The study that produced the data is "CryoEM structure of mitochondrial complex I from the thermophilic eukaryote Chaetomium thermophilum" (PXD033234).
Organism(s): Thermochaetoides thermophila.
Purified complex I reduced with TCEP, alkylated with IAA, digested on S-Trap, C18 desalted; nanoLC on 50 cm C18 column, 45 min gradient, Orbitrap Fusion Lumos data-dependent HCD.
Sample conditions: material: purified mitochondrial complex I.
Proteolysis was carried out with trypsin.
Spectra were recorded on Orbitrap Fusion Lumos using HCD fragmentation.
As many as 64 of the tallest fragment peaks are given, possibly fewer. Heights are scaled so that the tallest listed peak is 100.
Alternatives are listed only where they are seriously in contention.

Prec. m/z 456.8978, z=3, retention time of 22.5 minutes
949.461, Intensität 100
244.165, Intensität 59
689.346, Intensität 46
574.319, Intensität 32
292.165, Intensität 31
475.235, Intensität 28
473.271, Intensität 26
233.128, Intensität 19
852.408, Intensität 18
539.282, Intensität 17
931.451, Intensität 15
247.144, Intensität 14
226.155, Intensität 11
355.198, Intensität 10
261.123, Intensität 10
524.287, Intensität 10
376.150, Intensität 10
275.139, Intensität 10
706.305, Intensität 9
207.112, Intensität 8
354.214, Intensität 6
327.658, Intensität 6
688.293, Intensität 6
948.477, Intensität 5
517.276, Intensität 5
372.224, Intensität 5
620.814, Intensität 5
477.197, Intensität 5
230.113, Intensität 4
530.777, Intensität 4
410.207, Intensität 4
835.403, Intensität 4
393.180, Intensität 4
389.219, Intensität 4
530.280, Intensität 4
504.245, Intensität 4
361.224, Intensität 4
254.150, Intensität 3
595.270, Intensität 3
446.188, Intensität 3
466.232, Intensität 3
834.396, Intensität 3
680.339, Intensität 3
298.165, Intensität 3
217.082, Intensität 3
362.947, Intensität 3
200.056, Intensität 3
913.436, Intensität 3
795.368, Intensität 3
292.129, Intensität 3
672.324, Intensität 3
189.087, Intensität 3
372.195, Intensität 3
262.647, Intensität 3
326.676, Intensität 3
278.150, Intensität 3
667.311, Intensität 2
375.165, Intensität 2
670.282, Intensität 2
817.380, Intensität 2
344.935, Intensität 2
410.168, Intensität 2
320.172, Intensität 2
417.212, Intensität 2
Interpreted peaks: {"189.087": "internal N[Deamidated]T-CO", "217.082": "internal N[Deamidated]T", "226.155": "y2-H2O", "230.113": "internal TQ", "233.128": "internal PY-CO", "244.165": "y2", "261.123": "internal PY", "292.129": "b3", "292.165": "internal YK", "354.214": "y3-H2O", "355.198": "y3-NH3", "372.224": "y3", "376.150": "internal PYN[Deamidated]", "389.219": "internal YKP", "446.188": "internal N[Deamidated]TTQ", "466.232": "y8-H2O^2+", "473.271": "y4", "475.235": "y8^2+", "477.197": "internal PYN[Deamidated]T", "504.245": "internal KPYN[Deamidated]", "517.276": "b5", "530.280": "y9-H2O^2+", "530.777": "y9-H2O^2+ M+1", "539.282": "y9^2+", "574.319": "y5", "620.814": "y10^2+", "672.324": "y6-NH3", "680.339": "b6", "689.346": "y6", "706.305": "internal PYN[Deamidated]TTQ", "795.368": "b7", "834.396": "y7-H2O", "852.408": "y7", "931.451": "y8-H2O", "949.461": "y8"}
Peptide matches:
1. GAYKPYN[Deamidated]TTQPK: high
Formula: C62H93N15O20 | Theoretical neutral mass: 1367.6721 Da | Share of listed intensity explained: 81% | Bonds covered: 9 of 11 | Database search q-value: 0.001 | Protein match: NADH dehydrogenase [ubiquinone] 1 alpha subcomplex subunit (CTHT_0027690, G0S775) | Position in protein: 229-240 | Protein's organism: Chaetomium thermophilum | Order taken from the database: G1-A2, P11-K12